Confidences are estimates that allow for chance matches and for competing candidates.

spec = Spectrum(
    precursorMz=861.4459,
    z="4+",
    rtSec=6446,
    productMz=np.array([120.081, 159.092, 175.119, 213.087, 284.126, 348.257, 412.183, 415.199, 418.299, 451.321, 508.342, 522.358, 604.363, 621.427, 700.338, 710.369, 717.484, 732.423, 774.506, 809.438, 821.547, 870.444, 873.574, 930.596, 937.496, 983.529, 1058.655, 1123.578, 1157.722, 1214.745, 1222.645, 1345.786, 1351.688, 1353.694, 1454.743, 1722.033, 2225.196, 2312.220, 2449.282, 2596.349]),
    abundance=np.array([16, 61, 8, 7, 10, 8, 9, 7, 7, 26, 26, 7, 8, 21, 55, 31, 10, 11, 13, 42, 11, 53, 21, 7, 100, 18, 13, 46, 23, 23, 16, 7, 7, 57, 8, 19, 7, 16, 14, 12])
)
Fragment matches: y1+ 175.12, y6+ 700.34, y8+ 870.44, y9+ 983.53, y12+ 1353.69, y13+ 1454.74, b3+ 710.37, b4+ 809.44, b5+ 937.50, b6+ 1123.58, b7+ 1222.65, b8+ 1351.69, int(PD) 213.09, int(PDA) 284.13, int(PDAQ) 412.18, int(WVE) 415.20, F immonium 120.08, W immonium 159.09
Shortlist:
  [+304.2071]-EEFVQWVELLPDAQTPSWLGLPNNAER (prob. 0.90)
Modifications: a TMTpro tag on the N-terminus
Chemical formula: C151[13C]7H237N37[15N]2O47
Precursor mass error: +0.4 ppm
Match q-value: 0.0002
Species: Rattus norvegicus
Observed mass: 3441.754 Da

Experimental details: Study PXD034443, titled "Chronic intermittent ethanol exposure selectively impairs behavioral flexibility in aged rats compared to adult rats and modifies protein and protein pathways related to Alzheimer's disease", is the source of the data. This one is from Rattus norvegicus. Sample conditions: material: hippocampus; time: young adult (8 weeks old at start); tmt mix: ethanol gavage and water gavage rats; fraction: 3. The digesting enzyme was trypsin. Instrument used: Q Exactive HF.